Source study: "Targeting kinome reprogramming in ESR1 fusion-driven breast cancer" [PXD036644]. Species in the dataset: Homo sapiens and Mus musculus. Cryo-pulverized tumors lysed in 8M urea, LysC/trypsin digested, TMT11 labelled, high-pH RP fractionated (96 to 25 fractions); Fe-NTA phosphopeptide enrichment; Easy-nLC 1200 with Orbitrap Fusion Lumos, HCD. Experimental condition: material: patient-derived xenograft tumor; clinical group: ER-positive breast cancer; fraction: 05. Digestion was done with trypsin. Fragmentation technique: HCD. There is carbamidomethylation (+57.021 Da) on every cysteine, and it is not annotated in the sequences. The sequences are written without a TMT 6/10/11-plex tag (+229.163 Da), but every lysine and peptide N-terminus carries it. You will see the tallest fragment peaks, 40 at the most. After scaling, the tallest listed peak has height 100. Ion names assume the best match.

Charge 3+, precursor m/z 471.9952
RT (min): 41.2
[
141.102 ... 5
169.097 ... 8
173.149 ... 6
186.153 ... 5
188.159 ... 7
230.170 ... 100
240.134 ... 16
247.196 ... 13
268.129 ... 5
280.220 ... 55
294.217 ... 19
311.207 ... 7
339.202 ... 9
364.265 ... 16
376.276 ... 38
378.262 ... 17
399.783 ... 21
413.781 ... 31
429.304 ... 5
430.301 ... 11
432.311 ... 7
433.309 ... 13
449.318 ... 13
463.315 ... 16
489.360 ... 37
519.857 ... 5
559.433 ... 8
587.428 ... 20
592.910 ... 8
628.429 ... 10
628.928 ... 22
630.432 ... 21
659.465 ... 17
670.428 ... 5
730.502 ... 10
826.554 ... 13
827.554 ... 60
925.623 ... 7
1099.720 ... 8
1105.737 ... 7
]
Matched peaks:
- 376.276: y1 +K
- 489.360: y2 +L
- 659.465: y4 +AV
- 730.502: y5 +A
- 827.554: y6 +P
- 587.428: b1 +K
- 294.217: b1++
- 378.262: b3++ +PA
- 826.554: b4 +A
- 413.781: b4++
- 925.623: b5 +V
- 463.315: b5++
- 519.857: b6++ +L
- 559.433: a1
- 141.102: int PA-CO
- 169.097: int PA
- 240.134: int PAA
- 339.202: int PAAV
- 230.170: tag ion
Peptide candidates:
* KPAAVLK (very high, 99%)
Modifications: only the fixed ones | Formula: C58[13C]12H123N12[15N]3O14 | Bond coverage: 6 of 6 | From protein: 5'-3' exoribonuclease 2 (XRN2, Q9H0D6) | Location: 776-782 | Neutral mass: 1412.964 Da